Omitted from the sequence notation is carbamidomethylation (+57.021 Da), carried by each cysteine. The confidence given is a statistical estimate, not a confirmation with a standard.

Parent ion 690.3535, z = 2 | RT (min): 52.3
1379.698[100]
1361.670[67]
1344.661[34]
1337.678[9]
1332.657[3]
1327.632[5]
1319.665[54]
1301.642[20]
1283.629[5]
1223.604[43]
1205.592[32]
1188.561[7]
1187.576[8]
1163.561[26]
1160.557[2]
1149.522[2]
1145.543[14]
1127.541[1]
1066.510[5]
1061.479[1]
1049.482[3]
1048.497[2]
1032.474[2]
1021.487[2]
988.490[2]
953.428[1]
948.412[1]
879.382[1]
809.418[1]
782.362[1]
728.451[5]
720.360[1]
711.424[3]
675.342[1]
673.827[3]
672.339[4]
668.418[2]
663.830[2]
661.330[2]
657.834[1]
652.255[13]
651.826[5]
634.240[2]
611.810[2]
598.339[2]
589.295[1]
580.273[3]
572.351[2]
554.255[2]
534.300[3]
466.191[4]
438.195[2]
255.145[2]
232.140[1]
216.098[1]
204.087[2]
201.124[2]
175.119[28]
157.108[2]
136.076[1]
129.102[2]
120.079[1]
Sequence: QSVEADINGLRR, carrying a sodium ion in place of a proton (+21.982 Da) at an undetermined site
Probability: 90%
Observed mass: 1378.692 Da
Fragment matches: {"175.119": "y1", "728.451": "y6", "216.098": "b2", "466.191": "b4", "652.255": "b6", "879.382": "b8", "1049.482": "b10", "1205.592": "b11", "157.108": "y1-H2O", "598.339": "y5-NH3", "711.424": "y6-NH3", "634.240": "b6-H2O", "1187.576": "b11-H2O", "1188.561": "b11-NH3", "438.195": "a4", "1021.487": "a10", "1379.698": "precursor"}

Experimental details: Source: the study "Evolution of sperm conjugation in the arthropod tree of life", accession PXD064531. The sample: organism: Cuerna striata; material: spermatostyles (pooled from several males); extract: SDS-PAGE gel slice, in-gel tryptic digest; fraction: gel slice 4. The digesting enzyme was trypsin. MS instrument: Orbitrap Fusion Lumos.